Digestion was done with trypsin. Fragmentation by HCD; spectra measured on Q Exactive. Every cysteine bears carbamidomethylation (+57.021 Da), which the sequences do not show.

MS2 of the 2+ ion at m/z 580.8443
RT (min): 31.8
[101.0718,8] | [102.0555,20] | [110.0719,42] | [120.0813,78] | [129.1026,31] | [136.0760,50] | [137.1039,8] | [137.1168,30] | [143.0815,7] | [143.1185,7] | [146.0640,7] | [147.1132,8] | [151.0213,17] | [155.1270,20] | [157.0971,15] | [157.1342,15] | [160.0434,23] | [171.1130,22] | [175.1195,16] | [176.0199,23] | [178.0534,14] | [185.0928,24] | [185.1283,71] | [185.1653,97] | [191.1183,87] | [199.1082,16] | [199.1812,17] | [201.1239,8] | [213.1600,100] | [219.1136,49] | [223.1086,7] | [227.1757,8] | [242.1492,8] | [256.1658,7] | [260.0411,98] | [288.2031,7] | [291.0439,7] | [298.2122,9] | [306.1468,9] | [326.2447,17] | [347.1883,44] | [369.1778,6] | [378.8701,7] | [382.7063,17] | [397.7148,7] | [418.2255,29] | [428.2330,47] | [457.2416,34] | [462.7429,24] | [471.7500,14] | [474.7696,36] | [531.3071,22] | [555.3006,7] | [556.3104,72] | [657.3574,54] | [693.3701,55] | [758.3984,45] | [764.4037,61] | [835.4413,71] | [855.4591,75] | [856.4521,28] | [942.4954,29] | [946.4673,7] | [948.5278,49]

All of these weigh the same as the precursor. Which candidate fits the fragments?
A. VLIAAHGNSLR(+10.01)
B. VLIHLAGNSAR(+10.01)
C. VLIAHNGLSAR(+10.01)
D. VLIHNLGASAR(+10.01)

Choose A, VLIAAHGNSLR(+10.01).

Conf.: 0.99
Labelled peaks:
Imm-H: 110.0719
int(AA): 143.0815
y1: 185.1283
a2: 185.1653
int(LI-CO): 199.1812
int(SL): 201.1239
b2: 213.1600
int(LI): 227.1757
int(IAA): 256.1658
y2: 298.2122
b3: 326.2447
y6 2+: 347.1883
y7 2+: 382.7063
y8 2+: 418.2255
y9 2+: 474.7696
y10 2+: 531.3071
y5: 556.3104
y6: 693.3701
y7: 764.4037
y8: 835.4413
y9: 948.5278